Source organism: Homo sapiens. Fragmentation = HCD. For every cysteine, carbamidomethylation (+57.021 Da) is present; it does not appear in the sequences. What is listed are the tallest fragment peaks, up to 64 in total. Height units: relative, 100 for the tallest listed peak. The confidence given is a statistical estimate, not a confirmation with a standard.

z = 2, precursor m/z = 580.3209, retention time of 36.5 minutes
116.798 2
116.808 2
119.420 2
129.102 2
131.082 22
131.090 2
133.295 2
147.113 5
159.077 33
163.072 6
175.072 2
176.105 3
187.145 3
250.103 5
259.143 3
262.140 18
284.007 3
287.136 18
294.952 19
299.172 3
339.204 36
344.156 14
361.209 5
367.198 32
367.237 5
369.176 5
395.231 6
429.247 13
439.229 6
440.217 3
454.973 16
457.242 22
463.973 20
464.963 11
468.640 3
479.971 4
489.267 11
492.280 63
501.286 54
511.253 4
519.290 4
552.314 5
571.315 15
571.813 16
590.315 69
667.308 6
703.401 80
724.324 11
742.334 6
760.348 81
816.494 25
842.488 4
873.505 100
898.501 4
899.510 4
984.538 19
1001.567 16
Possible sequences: {"SAQGLITQVDK": "secure, 99%"}
Chemical formula: C49H86N14O18 | Precursor mass error: +2.4 ppm | Share of listed intensity explained: 68% | Bonds covered: 9 of 10 | From protein: Centromere/kinetochore protein zw10 homolog (ZW10, O43264) | Location: 55-65 | Measured neutral mass: 1158.627 Da
Interpreted peaks:
y1-18	129.102
a2	131.082
y1	147.113
b2	159.077
a3	259.143
y2	262.140
b3	287.136
int. QGL	299.172
b4	344.156
y3	361.209
a5	429.247
b5-18	439.229
b5-17	440.217
b5	457.242
y4	489.267
y9-18(2+)	492.280
y9(2+)	501.286
b6-18	552.314
precursor-18(2+)	571.315
precursor-17(2+)	571.813
y5	590.315
y6	703.401
y7	816.494
y8	873.505
b9	898.501
b9 13C	899.510
y9-17	984.538
y9	1001.567